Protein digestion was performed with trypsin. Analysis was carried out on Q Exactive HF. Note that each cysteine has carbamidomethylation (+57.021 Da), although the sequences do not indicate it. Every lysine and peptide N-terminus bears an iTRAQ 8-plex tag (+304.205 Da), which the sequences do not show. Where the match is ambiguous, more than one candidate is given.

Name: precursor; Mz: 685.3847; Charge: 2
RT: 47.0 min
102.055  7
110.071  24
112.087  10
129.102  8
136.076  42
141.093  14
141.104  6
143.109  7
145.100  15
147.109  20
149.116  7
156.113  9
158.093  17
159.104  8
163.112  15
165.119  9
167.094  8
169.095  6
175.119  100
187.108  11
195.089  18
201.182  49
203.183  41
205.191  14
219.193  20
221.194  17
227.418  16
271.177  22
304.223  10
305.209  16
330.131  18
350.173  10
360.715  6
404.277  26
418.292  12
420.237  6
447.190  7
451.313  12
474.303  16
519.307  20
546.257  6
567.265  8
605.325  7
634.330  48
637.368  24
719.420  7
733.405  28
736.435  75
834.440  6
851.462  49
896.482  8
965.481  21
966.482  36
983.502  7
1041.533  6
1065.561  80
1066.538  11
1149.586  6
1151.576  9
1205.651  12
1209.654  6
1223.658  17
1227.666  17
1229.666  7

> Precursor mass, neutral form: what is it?
1368.755 Da, where the mass equals 2 times (m/z − 1.00728).

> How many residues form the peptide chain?
Peptide length = 9 residues.

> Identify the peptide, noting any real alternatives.
VDDVYSVLR, very strong, 99%

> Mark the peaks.
112.09 = Imm-R-NH3, 136.08 = Imm-Y, 158.09 = y1-NH3, 175.12 = y1, 187.11 = SV internal, 271.18 = y2-NH3, 330.13 = DDV internal, 350.17 = VYS internal, 404.28 = b1, 474.30 = y4, 519.31 = b2, 634.33 = b3, 637.37 = y5, 733.41 = b4, 736.44 = y6, 834.44 = y7-NH3, 851.46 = y7, 965.48 = b6-H2O, 966.48 = y8, 983.50 = b6

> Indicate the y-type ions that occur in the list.
y1, y4, y5, y6, y7 and y8.

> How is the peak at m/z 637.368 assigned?
m/z 637.368 corresponds to y5, i.e. the last 5 residues (YSVLR), charge 1+.